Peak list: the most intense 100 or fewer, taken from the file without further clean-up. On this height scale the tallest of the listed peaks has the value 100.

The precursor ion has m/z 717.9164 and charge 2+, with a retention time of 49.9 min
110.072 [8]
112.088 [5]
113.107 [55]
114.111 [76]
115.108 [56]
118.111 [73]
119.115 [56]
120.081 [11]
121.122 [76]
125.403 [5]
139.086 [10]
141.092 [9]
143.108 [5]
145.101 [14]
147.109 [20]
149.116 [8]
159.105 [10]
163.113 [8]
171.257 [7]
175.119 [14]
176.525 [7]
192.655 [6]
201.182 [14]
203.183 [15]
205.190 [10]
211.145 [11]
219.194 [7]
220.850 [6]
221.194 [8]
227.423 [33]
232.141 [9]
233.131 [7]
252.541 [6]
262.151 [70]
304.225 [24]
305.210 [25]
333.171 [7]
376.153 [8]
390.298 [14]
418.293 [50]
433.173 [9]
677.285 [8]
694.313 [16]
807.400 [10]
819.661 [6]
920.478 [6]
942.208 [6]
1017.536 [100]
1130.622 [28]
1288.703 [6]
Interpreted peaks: 175.119 [y1 +R]; 262.151 [y2 +S]; 694.313 [y6]; 807.400 [y7 +L]; 920.478 [y8 +L]; 1017.536 [y9 +P]; 418.293 [b1 +[iTRAQ8plex]-L]; 677.285 [y6-NH3]; 390.298 [a1]; 211.145 [internal PL]; 433.173 [internal GPYD]; 112.088 [Imm-R-NH3]; 305.210 [whole tag]; 113.107 [reporter]; 114.111 [reporter]; 115.108 [reporter]; 118.111 [reporter]; 119.115 [reporter]; 121.122 [reporter]
Match: [iTRAQ8plex]-LPLLGPYDSR, probability 99%
Molecular formula: C59[13C]7H107N16[15N]O18; Theoretical neutral mass: 1433.8185 Da; Intensity explained: 69%; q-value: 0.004; Stretches of unproven order: G5-D8

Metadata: The sample derives from Capra hircus. The sample: strain: Anhui white goat; material: ovary; itraq mix: prepubertal and pubertal ovaries. The sample was digested using trypsin. Instrument for these spectra: Q Exactive HF.